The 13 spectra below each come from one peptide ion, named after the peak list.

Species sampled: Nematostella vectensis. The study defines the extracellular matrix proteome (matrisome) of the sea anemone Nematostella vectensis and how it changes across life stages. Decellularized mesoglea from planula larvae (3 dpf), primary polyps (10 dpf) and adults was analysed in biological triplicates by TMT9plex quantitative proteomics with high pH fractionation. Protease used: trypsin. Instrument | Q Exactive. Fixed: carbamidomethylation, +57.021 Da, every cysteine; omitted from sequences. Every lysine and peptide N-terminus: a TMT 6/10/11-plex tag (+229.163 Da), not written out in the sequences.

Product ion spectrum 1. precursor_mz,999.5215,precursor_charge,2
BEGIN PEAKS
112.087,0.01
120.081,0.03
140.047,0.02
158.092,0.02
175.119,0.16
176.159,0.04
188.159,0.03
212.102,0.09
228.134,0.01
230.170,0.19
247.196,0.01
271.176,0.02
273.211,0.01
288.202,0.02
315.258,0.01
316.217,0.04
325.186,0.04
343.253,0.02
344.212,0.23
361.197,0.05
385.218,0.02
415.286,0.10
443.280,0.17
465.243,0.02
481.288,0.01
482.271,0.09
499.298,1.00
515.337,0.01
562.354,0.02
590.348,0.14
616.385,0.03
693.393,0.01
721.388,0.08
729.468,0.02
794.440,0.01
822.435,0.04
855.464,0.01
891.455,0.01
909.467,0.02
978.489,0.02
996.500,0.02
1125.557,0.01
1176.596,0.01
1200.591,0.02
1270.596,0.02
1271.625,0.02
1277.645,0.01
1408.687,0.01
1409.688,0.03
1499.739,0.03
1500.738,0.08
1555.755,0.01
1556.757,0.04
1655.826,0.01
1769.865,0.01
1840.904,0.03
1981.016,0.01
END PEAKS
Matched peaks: y1 +R at 175.119, y2 +L at 288.202, y4 +PN at 499.298, y8 at 855.464, y11 +SSF at 1176.596, y12 +T at 1277.645, y13 +M at 1408.687, y14 +F at 1555.755, b1 +N at 344.212, b2 +V at 443.280, b3 +F at 590.348, b4 +M at 721.388, b5 +T at 822.435, b6 +S at 909.467, b7 +S at 996.500, b9 +FG at 1200.591, b10 +A at 1271.625, b12 +LD at 1499.739, y1-NH3 at 158.092, y2-NH3 at 271.176, y3-NH3 at 385.218, y4-H2O at 481.288, y4-NH3 at 482.271, b6-H2O at 891.455, b7-H2O at 978.489, b8-H2O at 1125.557, a1 at 316.217, a2 at 415.286, a3 at 562.354, a4 at 693.393, a5 at 794.440, internal-PN at 212.102, internal-NL at 228.134, internal-PNL at 325.186, immonium R-NH3 at 112.087, immonium F at 120.081, cleaved tag at 230.170
Sequences that fit:
1) NVFMTSSFGALDPNLR (0.99)
Mods: only the fixed ones; Intensity explained: 85%; Protein's organism: Nematostella vectensis

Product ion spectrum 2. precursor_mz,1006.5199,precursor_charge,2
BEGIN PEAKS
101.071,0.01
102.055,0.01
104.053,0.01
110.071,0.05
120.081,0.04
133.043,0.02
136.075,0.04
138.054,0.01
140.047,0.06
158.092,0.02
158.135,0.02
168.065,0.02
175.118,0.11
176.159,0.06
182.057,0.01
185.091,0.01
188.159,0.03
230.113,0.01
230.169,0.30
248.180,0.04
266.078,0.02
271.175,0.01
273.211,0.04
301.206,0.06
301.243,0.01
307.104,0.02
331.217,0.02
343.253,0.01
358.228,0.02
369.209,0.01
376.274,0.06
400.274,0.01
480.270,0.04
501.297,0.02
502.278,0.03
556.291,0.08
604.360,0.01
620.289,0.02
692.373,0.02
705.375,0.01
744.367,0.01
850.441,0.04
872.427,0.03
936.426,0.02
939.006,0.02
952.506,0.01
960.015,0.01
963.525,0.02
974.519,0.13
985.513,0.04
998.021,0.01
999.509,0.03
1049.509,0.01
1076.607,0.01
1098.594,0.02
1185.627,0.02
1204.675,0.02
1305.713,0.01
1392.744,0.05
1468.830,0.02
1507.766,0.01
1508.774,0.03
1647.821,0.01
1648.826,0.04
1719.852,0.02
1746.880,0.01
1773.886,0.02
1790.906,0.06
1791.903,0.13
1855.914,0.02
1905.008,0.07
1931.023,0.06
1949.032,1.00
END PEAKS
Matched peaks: y1 +R at 175.118, y6 at 692.373, y8 +SA at 850.441, y9 +I at 963.525, y10 +L at 1076.607, y11 +Q at 1204.675, y12 +T at 1305.713, y13 +S at 1392.744, y14 +D at 1507.766, b1 +A at 301.206, b2 +G at 358.228, b4 +M[Oxidation]D at 620.289, b7 +STQ at 936.426, b8 +L at 1049.509, y1-NH3 at 158.092, y2-NH3 at 271.175, y16-CH4SO at 1647.821, b4-CH4SO at 556.291, b6-CH4SO at 744.367, b7-CH4SO at 872.427, b8-CH4SO at 985.513, b9-CH4SO at 1098.594, b10-CH4SO at 1185.627, a1 at 273.211, parent-CH4SO²⁺ at 974.519, immonium Q at 101.071, immonium M at 104.053, cleaved tag at 230.169
Sequences that fit:
1) AGM[Oxidation]DSTQLISAAMTTIR (0.99)
Mods: oxidation on M3; Intensity explained: 34%; Protein's organism: Nematostella vectensis

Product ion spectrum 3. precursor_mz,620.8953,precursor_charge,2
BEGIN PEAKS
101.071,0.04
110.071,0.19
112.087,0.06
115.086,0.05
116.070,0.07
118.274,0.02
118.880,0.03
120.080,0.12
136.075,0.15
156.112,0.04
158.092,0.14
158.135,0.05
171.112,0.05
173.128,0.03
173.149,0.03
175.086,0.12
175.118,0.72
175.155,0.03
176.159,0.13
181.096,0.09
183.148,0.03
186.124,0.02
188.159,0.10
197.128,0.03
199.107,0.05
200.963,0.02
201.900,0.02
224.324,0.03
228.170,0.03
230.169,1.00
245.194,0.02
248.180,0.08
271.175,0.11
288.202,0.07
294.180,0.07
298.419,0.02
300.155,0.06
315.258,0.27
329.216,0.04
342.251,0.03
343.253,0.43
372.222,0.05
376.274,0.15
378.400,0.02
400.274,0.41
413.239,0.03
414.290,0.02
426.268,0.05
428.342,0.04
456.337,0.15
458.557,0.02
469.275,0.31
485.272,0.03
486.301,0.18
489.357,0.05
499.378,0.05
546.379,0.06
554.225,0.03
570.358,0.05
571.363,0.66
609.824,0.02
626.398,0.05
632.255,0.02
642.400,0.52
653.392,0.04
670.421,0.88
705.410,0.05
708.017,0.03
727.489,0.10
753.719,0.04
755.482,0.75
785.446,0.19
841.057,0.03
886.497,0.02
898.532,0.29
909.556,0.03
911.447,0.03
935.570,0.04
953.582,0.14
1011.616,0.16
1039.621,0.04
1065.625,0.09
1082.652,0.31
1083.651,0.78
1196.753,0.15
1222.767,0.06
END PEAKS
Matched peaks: y1 +R at 175.118, y2 +L at 288.202, y4 +PT at 486.301, y6 +AL at 670.421, y7 +D at 785.446, y8 +I at 898.532, b1 +L at 343.253, b2 +I at 456.337, b3 +D at 571.363, b4 +A at 642.400, b5 +L at 755.482, b7 +PT at 953.582, y1-NH3 at 158.092, y2-NH3 at 271.175, y3-NH3 at 372.222, y4-NH3 at 469.275, y6-NH3 at 653.392, b7-H2O at 935.570, a1 at 315.258, a2 at 428.342, a5 at 727.489, internal-PT-CO at 171.112, internal-PT-H2O at 181.096, internal-PT at 199.107, internal-IDA at 300.155, internal-IDAL at 413.239, immonium R-NH3 at 112.087, cleaved tag at 230.169
Sequences that fit:
1) LIDALPTLR (0.99)
Mods: only the fixed ones; Intensity explained: 62%; Protein's organism: Nematostella vectensis

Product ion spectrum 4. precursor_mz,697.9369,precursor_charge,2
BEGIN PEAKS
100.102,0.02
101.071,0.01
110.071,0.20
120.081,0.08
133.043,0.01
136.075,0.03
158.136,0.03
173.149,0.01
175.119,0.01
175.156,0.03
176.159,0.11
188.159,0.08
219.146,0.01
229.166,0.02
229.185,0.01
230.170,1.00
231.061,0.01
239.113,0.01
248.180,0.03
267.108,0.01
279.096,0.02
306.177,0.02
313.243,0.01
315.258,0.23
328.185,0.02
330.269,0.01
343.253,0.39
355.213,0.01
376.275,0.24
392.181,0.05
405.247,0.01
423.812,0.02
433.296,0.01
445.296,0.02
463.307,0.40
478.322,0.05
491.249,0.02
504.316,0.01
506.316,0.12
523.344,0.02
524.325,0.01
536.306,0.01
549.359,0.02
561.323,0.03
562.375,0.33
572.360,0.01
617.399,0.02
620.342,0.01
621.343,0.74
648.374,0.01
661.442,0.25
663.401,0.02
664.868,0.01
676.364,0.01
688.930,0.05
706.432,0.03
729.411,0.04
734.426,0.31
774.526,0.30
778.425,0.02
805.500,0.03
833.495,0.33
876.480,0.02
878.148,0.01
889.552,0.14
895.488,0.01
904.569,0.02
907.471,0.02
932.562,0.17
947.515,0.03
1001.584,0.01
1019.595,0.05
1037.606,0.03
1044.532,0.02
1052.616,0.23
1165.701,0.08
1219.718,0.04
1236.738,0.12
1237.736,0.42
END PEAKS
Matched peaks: y1 +K at 376.275, y2 +S at 463.307, y3 +V at 562.375, y4 +V at 661.442, y5 +I at 774.526, y6 +D at 889.552, y7 +Y at 1052.616, b1 +L at 343.253, b2 +Y at 506.316, b3 +D at 621.343, b4 +I at 734.426, b5 +V at 833.495, b6 +V at 932.562, b7 +S at 1019.595, y2-H2O at 445.296, b7-H2O at 1001.584, a1 at 315.258, a2 at 478.322, a4 at 706.432, a5 at 805.500, a6 at 904.569, parent-H2O²⁺ at 688.930, internal-YD at 279.096, internal-DIV at 328.185, internal-YDI at 392.181, internal-YDIV at 491.249, immonium Y at 136.075, cleaved tag at 230.170
Sequences that fit:
1) LYDIVVSK (0.99)
Mods: only the fixed ones; Intensity explained: 75%; Protein's organism: Nematostella vectensis

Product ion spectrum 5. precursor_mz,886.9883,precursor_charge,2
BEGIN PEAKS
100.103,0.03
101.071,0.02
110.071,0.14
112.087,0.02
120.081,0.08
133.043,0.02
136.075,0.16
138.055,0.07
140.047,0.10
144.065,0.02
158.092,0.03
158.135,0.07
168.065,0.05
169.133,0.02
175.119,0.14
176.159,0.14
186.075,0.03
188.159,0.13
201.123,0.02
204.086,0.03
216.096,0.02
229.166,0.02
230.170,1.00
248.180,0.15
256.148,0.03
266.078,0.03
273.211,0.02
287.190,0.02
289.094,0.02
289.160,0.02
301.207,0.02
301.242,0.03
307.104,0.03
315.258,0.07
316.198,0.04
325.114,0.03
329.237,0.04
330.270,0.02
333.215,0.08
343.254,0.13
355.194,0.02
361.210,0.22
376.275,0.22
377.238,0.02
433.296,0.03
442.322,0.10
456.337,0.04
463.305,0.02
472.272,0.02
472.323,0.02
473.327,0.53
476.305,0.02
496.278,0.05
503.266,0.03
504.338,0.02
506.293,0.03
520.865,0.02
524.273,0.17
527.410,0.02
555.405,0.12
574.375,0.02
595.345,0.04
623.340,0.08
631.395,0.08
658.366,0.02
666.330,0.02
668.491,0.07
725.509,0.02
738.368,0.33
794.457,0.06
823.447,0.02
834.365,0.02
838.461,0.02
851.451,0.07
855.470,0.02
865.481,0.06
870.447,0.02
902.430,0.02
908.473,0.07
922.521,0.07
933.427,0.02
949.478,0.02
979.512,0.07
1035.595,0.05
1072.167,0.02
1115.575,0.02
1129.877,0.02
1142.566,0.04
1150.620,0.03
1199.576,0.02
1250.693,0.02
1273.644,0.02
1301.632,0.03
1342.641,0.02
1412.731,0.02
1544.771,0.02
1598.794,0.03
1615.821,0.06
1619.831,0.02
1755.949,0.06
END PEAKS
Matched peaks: y1 +K at 376.275, y2 +P at 473.327, y3 +T at 574.375, y4 +G at 631.395, y5 +Y at 794.457, y7 +GA at 922.521, y8 +I at 1035.595, y9 +D at 1150.620, b1 +M at 361.210, b2 +Y at 524.273, b3 +V at 623.340, b4 +D at 738.368, b5 +I at 851.451, b6 +G at 908.473, b7 +A at 979.512, b8 +Y at 1142.566, a1 at 333.215, a2 at 496.278, a3 at 595.345, immonium Y at 136.075, cleaved tag at 230.170
Sequences that fit:
1) MYVDIGAYGTPK (0.99)
Mods: only the fixed ones; Intensity explained: 52%; Protein's organism: Nematostella vectensis

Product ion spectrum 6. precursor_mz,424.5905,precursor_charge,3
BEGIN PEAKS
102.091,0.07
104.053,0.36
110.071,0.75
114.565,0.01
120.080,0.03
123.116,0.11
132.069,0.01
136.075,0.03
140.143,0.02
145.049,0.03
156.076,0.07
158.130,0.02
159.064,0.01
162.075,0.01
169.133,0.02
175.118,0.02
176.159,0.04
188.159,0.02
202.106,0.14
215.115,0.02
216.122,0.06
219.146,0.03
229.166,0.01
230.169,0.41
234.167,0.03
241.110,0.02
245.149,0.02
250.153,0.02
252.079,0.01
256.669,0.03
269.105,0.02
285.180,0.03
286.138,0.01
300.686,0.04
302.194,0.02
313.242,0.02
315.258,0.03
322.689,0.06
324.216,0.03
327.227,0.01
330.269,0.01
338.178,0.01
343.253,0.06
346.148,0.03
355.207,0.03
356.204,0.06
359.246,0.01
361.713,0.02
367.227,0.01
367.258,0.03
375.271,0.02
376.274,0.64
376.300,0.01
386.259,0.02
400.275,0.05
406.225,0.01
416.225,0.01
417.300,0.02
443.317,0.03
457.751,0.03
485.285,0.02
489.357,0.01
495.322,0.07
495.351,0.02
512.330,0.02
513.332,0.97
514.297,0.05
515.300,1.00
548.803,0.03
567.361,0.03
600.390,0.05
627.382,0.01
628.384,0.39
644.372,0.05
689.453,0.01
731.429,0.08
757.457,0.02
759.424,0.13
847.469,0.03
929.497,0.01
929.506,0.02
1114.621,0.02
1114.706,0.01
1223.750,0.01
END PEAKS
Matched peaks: y1 +K at 376.274, y2 +H at 513.332, y3 +M at 644.372, y3²⁺ at 322.689, y4 +L at 757.457, y6 +GD at 929.506, b1 +I at 343.253, b2 +G at 400.275, b3 +D at 515.300, b4 +L at 628.384, b5 +M at 759.424, y1-NH3 at 359.246, y2-H2O at 495.322, a1 at 315.258, a4 at 600.390, a5 at 731.429, internal-MH-CO at 241.110, internal-MH at 269.105, internal-GDL at 286.138, immonium M at 104.053, immonium H at 110.071, cleaved tag at 230.169
Sequences that fit:
1) IGDLMHK (0.99)
Mods: only the fixed ones; Intensity explained: 75%; Protein's organism: Nematostella vectensis

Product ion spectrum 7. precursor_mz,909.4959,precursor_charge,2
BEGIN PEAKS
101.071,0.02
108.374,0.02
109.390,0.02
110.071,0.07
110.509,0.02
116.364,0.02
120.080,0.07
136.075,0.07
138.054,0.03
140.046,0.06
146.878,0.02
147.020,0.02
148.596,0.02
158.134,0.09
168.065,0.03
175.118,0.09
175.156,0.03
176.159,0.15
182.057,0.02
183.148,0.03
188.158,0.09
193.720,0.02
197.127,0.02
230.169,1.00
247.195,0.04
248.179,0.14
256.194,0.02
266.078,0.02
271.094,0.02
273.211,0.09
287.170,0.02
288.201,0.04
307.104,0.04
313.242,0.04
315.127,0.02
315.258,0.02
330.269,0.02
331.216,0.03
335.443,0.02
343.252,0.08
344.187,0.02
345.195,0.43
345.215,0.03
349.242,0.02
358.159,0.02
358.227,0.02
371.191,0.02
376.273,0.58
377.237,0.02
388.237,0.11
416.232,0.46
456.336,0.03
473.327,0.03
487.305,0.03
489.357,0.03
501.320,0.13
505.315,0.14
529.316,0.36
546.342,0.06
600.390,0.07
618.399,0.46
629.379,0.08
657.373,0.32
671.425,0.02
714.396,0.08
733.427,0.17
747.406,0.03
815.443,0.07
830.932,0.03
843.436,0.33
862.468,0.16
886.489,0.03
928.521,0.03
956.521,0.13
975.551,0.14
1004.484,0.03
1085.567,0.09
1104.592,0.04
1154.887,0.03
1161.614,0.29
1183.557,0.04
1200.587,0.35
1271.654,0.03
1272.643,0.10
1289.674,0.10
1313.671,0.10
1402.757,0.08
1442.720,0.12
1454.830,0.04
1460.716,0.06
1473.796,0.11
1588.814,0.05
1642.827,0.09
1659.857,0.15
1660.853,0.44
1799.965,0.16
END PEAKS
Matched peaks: y1 +K at 376.273, y2 +E at 505.315, y3 +L at 618.399, y4 +D at 733.427, y5 +E at 862.468, y6 +I at 975.551, y7 +E at 1104.592, y8 +G at 1161.614, y9 +Q at 1289.674, y10 +L at 1402.757, y11 +A at 1473.796, b1 +D at 345.195, b2 +A at 416.232, b3 +L at 529.316, b4 +Q at 657.373, b5 +G at 714.396, b6 +E at 843.436, b7 +I at 956.521, b8 +E at 1085.567, b9 +D at 1200.587, b10 +L at 1313.671, b11 +E at 1442.720, y2-H2O at 487.305, y3-H2O at 600.390, y9-H2O at 1271.654, y9-NH3 at 1272.643, b9-NH3 at 1183.557, a2 at 388.237, a3 at 501.320, a4 at 629.379, a6 at 815.443, a7 at 928.521, internal-QGE at 315.127, internal-IED at 358.159, immonium Q at 101.071, cleaved tag at 230.169
Sequences that fit:
1) DALQGEIEDLEK (0.99)
Mods: only the fixed ones; Intensity explained: 69%; Protein's organism: Nematostella vectensis

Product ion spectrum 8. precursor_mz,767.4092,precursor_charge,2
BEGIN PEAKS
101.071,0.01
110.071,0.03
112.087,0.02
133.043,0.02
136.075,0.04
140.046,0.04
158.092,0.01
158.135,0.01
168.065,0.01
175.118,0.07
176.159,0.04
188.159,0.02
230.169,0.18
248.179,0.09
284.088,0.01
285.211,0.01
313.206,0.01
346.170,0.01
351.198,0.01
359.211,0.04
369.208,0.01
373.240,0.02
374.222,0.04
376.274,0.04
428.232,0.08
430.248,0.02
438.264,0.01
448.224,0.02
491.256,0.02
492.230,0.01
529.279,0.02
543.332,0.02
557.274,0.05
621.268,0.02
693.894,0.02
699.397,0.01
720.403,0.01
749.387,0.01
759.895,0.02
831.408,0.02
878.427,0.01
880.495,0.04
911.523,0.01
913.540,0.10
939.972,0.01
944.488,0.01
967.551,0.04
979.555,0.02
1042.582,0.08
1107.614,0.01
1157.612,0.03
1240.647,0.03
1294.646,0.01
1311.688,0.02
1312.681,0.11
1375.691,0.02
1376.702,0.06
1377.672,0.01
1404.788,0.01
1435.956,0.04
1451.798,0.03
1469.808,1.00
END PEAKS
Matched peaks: y1 +R at 175.118, y4 +QST at 491.256, y8 at 913.540, y9 +E at 1042.582, y10 +D at 1157.612, b2 +M[Oxidation]D at 492.230, b3 +E at 621.268, b5 +PL at 831.408, b6 +L at 944.488, y1-NH3 at 158.092, y3-NH3 at 346.170, b2-CH4SO at 428.232, b3-CH4SO at 557.274, b6-CH4SO at 880.495, b7-CH4SO at 979.555, b8-CH4SO at 1107.614, b9-H2O at 1240.647, immonium Q at 101.071, immonium R-NH3 at 112.087, cleaved tag at 230.169
Sequences that fit:
1) M[Oxidation]DEPLLVQSTR (0.90)
Mods: oxidation on M1; Intensity explained: 29%; Protein's organism: Nematostella vectensis

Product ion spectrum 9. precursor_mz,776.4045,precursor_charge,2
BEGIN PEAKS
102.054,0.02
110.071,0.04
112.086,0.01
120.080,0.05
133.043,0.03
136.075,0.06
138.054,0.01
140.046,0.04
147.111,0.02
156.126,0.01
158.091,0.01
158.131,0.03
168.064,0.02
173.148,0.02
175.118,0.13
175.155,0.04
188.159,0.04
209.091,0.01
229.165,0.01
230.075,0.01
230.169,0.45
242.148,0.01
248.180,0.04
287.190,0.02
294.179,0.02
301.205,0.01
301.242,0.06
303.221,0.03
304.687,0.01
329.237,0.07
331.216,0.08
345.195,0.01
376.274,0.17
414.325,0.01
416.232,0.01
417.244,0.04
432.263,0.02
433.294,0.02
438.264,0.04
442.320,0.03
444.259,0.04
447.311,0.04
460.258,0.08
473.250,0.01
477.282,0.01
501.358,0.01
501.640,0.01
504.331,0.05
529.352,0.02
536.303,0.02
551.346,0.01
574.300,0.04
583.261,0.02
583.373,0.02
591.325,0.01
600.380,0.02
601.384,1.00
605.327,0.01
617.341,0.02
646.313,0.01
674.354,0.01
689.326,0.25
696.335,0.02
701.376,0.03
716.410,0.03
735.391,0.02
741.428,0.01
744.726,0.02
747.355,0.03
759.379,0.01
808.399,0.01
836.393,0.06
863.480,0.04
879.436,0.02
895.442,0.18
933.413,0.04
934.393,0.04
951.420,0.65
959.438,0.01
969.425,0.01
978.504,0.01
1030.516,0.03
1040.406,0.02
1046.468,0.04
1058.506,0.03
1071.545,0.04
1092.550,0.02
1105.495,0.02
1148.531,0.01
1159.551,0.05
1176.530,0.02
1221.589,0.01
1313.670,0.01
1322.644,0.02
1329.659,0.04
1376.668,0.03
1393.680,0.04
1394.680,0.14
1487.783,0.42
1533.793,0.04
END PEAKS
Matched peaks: y1 +K at 376.274, y2 +A at 447.311, y3 +G at 504.331, y4 +P at 601.384, y5 +D at 716.410, y6 +F at 863.480, y7 +D at 978.504, y8 +N at 1092.550, y9 +E at 1221.589, b1 +T at 331.216, b2 +E at 460.258, b3 +N at 574.300, b4 +D at 689.326, b5 +F at 836.393, b6 +D at 951.420, b8 +PG at 1105.495, b9 +A at 1176.530, y4-H2O at 583.373, b6-H2O at 933.413, b6-NH3 at 934.393, a1 at 303.221, a2 at 432.263, a5 at 808.399, a9 at 1148.531, internal-ND at 230.075, immonium E at 102.054, immonium F at 120.080, cleaved tag at 230.169
Sequences that fit:
1) TENDFDPGAK (0.99)
Mods: only the fixed ones; Intensity explained: 57%

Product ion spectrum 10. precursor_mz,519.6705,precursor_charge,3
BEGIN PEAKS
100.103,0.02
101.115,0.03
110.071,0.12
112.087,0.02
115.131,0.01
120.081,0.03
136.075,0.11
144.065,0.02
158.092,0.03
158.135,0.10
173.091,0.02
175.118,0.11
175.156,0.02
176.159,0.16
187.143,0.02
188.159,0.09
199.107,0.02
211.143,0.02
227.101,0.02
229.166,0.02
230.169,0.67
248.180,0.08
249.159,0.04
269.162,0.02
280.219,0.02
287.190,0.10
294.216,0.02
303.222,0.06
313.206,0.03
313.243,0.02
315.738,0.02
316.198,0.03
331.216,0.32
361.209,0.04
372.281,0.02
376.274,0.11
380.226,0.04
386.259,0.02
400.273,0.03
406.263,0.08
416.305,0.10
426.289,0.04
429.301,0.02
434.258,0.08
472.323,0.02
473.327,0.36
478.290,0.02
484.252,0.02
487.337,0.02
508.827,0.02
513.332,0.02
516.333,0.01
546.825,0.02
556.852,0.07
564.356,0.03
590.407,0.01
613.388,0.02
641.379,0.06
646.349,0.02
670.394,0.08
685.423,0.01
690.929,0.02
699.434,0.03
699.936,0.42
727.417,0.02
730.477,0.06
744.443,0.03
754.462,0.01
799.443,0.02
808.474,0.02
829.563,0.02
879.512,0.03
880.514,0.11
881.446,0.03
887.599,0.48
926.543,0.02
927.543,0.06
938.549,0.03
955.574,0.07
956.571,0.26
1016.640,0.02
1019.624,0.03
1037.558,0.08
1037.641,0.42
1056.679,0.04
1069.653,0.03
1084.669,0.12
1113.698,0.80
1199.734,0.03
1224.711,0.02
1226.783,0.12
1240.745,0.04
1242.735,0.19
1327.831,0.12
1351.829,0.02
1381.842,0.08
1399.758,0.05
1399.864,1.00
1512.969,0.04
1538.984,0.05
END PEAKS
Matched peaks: y1 +K at 376.274, y2 +P at 473.327, y4 +GK at 887.599, y5 +E at 1016.640, y5²⁺ at 508.827, y6 +P at 1113.698, y7 +I at 1226.783, b1 +T at 331.216, b4 +IPE at 670.394, b5 +G at 727.417, b6 +K at 1084.669, b2-H2O at 426.289, a1 at 303.222, a2 at 416.305, a6 at 1056.679, internal-PEGK at 641.379, cleaved tag at 230.169
Sequences that fit:
1) TIPEGKPK (0.99)
Mods: only the fixed ones; Intensity explained: 39%; Protein's organism: Nematostella vectensis

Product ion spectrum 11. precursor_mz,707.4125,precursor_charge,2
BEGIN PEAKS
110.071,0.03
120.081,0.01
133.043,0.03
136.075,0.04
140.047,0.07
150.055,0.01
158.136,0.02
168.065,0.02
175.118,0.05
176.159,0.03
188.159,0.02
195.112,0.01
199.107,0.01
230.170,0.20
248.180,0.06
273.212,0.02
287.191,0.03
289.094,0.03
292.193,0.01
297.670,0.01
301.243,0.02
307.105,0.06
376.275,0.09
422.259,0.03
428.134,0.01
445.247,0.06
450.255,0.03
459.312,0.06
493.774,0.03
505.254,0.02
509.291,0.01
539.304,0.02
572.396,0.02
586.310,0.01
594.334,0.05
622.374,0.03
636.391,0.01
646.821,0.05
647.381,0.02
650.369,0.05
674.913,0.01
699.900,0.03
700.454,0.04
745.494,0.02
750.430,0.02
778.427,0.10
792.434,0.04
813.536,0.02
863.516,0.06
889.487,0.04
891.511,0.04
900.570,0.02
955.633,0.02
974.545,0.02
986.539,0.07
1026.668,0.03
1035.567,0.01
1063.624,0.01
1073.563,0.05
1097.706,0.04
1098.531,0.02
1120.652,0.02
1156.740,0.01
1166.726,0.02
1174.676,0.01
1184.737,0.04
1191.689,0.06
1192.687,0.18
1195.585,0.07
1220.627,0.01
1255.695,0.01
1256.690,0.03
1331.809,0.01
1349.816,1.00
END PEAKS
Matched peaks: y1 +K at 376.275, y3 +IM[Oxidation] at 636.391, b1 +G at 287.191, b2 +Y at 450.255, b4 +SI at 650.369, b5 +Q at 778.427, b6 +I at 891.511, y2-CH4SO at 459.312, y3-CH4SO at 572.396, y4-CH4SO at 700.454, y5-CH4SO at 813.536, y6-CH4SO at 900.570, b7-CH4SO at 974.545, a2 at 422.259, a3 at 509.291, a4 at 622.374, a5 at 750.430, a6 at 863.516, immonium Y at 136.075, cleaved tag at 230.170
Sequences that fit:
1) GYSIQIM[Oxidation]K (0.90)
Mods: oxidation on M7; Intensity explained: 25%; Protein's organism: Nematostella vectensis

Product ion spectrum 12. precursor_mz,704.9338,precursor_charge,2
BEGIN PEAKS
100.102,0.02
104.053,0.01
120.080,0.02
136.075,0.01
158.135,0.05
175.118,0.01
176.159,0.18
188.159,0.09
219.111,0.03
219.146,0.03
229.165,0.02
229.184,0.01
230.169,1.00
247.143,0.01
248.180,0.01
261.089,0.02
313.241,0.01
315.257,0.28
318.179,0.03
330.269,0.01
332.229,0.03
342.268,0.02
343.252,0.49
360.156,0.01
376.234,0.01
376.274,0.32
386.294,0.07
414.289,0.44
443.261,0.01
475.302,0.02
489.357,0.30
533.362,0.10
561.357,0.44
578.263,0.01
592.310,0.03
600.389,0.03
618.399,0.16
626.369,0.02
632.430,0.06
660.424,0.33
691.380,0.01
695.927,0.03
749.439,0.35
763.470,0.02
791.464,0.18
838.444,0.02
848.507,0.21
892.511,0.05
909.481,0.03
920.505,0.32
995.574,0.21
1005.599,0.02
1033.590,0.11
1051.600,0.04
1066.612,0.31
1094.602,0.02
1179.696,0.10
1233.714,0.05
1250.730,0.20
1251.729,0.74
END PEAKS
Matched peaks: y1 +K at 376.274, y2 +L at 489.357, y3 +E at 618.399, y4 +M at 749.439, y5 +V at 848.507, y6 +F at 995.574, y7 +A at 1066.612, b1 +L at 343.252, b2 +A at 414.289, b3 +F at 561.357, b4 +V at 660.424, b5 +M at 791.464, b6 +E at 920.505, b7 +L at 1033.590, y3-H2O at 600.389, a1 at 315.257, a2 at 386.294, a3 at 533.362, a4 at 632.430, a5 at 763.470, a6 at 892.511, a7 at 1005.599, parent-H2O²⁺ at 695.927, internal-AF at 219.111, internal-FV-CO at 219.146, internal-FV at 247.143, internal-ME at 261.089, internal-AFV at 318.179, internal-VME at 360.156, immonium M at 104.053, immonium F at 120.080, cleaved tag at 230.169
Sequences that fit:
1) LAFVMELK (0.99)
Mods: only the fixed ones; Intensity explained: 77%; Protein's organism: Nematostella vectensis

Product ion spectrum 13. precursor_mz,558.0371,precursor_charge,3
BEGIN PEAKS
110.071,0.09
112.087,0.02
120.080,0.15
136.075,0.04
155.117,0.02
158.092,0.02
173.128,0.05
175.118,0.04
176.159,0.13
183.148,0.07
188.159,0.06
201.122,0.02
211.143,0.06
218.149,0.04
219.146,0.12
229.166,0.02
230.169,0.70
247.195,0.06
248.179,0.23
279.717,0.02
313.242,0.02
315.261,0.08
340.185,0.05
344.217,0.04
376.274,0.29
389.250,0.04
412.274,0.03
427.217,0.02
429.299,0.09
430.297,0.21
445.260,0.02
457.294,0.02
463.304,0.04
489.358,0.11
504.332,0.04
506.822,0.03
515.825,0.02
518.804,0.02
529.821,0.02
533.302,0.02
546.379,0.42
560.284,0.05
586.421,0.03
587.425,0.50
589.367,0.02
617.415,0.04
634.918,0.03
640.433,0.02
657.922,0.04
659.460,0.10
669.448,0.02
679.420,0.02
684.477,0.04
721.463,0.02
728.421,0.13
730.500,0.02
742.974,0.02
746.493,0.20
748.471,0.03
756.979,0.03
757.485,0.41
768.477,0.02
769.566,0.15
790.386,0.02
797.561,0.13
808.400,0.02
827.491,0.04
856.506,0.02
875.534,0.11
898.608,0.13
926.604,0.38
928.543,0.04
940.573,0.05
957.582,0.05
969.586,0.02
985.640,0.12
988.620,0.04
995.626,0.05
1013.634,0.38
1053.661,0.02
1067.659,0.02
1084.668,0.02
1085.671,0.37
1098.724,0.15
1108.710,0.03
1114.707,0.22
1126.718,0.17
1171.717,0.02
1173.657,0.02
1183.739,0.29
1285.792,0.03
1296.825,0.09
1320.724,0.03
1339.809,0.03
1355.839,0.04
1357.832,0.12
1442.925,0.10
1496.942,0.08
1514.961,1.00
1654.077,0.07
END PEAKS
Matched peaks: y1 +K at 376.274, y2 +L at 489.358, y3 +G at 546.379, y4 +L at 659.460, y5 +S at 746.493, y6 +E at 875.534, y7 +L at 988.620, y8 +P at 1085.671, b1 +K at 587.425, b2 +P at 684.477, b3 +L at 797.561, b4 +E at 926.604, b5 +S at 1013.634, b6 +L at 1126.718, b7 +G at 1183.739, b8 +L at 1296.825, y8-H2O at 1067.659, b5-H2O at 995.626, b6-H2O at 1108.710, a3 at 769.566, a4 at 898.608, a5 at 985.640, a6 at 1098.724, internal-PLE at 340.185, internal-PLES at 427.217, cleaved tag at 230.169
Sequences that fit:
1) KPLESLGLK (0.99)
Mods: only the fixed ones; Intensity explained: 50%